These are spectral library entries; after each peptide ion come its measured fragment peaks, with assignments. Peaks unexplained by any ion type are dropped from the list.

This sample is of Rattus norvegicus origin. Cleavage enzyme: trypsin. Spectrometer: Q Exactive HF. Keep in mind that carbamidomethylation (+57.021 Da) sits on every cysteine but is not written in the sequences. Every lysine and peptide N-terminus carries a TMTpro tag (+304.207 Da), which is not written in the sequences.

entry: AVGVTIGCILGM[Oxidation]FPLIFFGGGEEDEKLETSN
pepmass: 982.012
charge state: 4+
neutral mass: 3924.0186
120.081,331 <Imm-F>; 183.149,179 <internal-PL-28>
211.144,285 <internal-PL>; 220.093,212 <y2>
305.214,128 <whole tag>; 321.140,148 <y3>
324.228,163 <internal-PLI>; 348.256,247 <a1>
376.251,120 <b1>; 471.296,123 <internal-FPLI>
475.320,154 <b2>; 532.341,123 <b3>
631.409,539 <b4>; 714.447,480 <b5-18>
732.457,999 <b5>; 827.531,532 <b6-18>
845.541,605 <b6>; 902.562,658 <b7>
1062.594,779 <b8>; 1175.677,625 <b9>
1288.762,546 <b10>; 1345.783,514 <b11>
1492.820,275 <b12>; 1639.885,161 <b13>
1668.789,151 <y13>
Confidence in the match: secure, 99%

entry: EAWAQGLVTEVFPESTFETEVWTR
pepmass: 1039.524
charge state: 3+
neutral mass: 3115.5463
120.081,46 <Imm-F>; 175.119,38 <y1>
186.087,28 <internal-QG>; 199.107,37 <internal-PE-28>
200.103,30 <internal-AQ>; 227.102,48 <internal-PE>
231.097,68 <internal-TE>; 276.166,29 <y2>
312.155,29 <internal-VTE-18>; 330.165,43 <internal-VTE>
434.256,37 <b1>; 462.244,75 <y3>
505.293,73 <b2>; 561.314,62 <y4>
691.373,206 <b3>; 762.410,293 <b4>
791.404,81 <y6>; 890.468,235 <b5>
919.495,32 <a6>; 920.446,61 <y7>
930.463,36 <b6-17>; 947.489,999 <b6>
1032.578,62 <a7>; 1060.573,419 <b7>
1067.516,68 <y8>; 1159.642,177 <b8>
1168.563,48 <y9>; 1242.678,76 <b9-18>
1255.594,101 <y10>; 1260.689,97 <b9>
1371.721,45 <b10-18>; 1384.637,45 <y11>
1389.733,45 <b10>; 1463.677,43 <y12-18>
1481.689,470 <y12>; 1488.801,33 <b11>
1628.757,163 <y13>; 1727.825,33 <y14>
Confidence in the match: secure, 99%

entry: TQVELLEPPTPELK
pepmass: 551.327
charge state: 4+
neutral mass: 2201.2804
296.160,149 <internal-PPT>; 305.214,256 <whole tag>
406.262,205 <b1>; 451.320,999 <y1>
534.321,461 <b2>; 564.404,603 <y2>
633.390,296 <b3>; 762.431,520 <b4>
790.498,309 <y4>; 875.515,224 <b5>
1085.654,134 <y7>
Confidence in the match: secure, 99%